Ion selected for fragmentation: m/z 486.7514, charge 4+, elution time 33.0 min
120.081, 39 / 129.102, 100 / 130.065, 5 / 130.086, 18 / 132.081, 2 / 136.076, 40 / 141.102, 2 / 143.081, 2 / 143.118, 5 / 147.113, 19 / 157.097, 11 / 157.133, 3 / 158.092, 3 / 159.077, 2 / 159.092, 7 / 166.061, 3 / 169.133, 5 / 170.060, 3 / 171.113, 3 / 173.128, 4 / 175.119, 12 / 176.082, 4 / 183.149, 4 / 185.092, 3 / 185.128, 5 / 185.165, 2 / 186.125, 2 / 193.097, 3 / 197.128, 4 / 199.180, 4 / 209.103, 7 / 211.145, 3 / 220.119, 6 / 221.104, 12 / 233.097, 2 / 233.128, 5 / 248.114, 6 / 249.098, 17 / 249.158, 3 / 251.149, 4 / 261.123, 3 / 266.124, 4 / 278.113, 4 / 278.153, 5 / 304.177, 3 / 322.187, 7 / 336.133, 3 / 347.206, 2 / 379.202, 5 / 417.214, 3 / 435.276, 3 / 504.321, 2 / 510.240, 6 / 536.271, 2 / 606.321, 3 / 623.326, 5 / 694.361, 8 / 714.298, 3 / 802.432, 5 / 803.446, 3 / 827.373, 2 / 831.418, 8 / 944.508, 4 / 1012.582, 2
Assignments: 147.113: y1 +K, 278.153: y2 +M, 379.202: y3 +T, 510.240: y4 +M, 623.326: y5 +I, 694.361: y6 +A, 831.418: y7 +H, 944.508: y8 +L, 157.097: b2 +GV, 130.086: y1-17, 261.123: y2-17, 129.102: a2, 157.133: internal AI-28, 159.077: internal TG, 185.128: internal AI, 209.103: internal HA, 233.097: internal MT, 251.149: internal LH, 266.124: internal QH, 278.113: internal GGY, 322.187: internal LHA, 417.214: internal AIMT, 136.076: imm. Y
Top hit: GVQHSTGGYLLHAIMTMK
Conf.: high

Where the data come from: Sample conditions: organism: polyphosphate accumulating organism enrichment (Ca. Accumulibacter, Dechloromonas); material: extracellular polymeric substances of enrichment biomass; treatment: 13C-acetate labelling; medium: mineral medium with acetate and yeast extract; setting: anaerobic-aerobic sequencing batch reactor, end of aerobic phase; extract: alkaline EPS extraction (0.1 M NaOH, 80 °C). Proteins were digested with trypsin. Fragmentation by HCD; spectra measured on Q Exactive.